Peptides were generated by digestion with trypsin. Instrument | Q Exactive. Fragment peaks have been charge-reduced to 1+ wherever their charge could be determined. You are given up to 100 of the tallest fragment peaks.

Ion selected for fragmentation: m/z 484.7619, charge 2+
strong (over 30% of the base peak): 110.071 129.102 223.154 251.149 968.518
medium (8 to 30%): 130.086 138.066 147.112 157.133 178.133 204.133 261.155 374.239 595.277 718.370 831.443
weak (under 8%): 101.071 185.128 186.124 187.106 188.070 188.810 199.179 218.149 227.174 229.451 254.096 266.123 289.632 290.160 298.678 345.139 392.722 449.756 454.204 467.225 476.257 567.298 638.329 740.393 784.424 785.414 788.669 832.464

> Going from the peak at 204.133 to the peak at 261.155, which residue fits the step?
The match is glycine (G): gap 57.022, residue mass 57.021.

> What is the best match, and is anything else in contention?
HLSEQLGGK
Confidence: confident, 99%

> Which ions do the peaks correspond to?
imm Q 101.071, imm H 110.071, y1-H2O 129.102, y1-NH3 130.086, y1 147.112, y2-H2O 186.124, y2-NH3 187.106, y2 204.133, a2 223.154, b2 251.149, y3 261.155, b5-NH3++ 289.632, SEQ internal 345.139, y4 374.239, b4 467.225, b5 595.277, y7 718.370, precursor 968.518